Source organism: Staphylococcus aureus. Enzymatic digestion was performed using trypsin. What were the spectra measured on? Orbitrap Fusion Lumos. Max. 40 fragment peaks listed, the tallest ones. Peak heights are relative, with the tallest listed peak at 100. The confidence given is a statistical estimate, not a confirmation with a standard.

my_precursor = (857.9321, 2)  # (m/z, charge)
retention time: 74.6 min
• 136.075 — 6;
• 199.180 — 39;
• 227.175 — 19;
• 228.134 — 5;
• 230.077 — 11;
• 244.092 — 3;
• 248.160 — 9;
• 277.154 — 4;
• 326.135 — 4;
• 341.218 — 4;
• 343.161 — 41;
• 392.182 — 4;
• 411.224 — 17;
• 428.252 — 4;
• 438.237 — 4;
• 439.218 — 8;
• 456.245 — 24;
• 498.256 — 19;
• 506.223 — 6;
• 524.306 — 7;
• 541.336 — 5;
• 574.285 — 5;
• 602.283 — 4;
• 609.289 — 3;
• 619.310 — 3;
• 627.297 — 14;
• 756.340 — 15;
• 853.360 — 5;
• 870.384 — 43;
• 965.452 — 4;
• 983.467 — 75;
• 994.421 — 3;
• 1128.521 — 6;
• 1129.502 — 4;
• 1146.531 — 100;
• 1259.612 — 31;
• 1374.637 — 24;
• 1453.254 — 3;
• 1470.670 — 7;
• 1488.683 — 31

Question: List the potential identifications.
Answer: {"LLNDLYLNEESYTK": 0.99}

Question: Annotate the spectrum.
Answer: 136.075 -> Y immonium, 199.180 -> a2, 227.175 -> b2, 228.134 -> int LN, 230.077 -> int ND, 244.092 -> int NE, 248.160 -> y2, 277.154 -> int LY, 341.218 -> b3, 343.161 -> int LND, 392.182 -> int DLY, 411.224 -> y3, 428.252 -> a4, 438.237 -> b4-H2O, 439.218 -> b4-NH3, 456.245 -> b4, 498.256 -> y4, 506.223 -> int NDLY, 609.289 -> y5-H2O, 627.297 -> y5, 756.340 -> y6, 853.360 -> y7-NH3, 870.384 -> y7, 965.452 -> y8-H2O, 983.467 -> y8, 1128.521 -> y9-H2O, 1129.502 -> y9-NH3, 1146.531 -> y9, 1259.612 -> y10, 1374.637 -> y11, 1470.670 -> y12-H2O, 1488.683 -> y12

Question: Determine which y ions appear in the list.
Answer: y2, y3, y4, y5, y6, y7, y8, y9, y10, y11 and y12.

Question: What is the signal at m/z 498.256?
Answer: mz=498.256; ion=y4; description=the last 4 residues (SYTK), charge 1+

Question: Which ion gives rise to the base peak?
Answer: m/z 1146.531 represents y9, namely the last 9 residues (YLNEESYTK), charge 1+.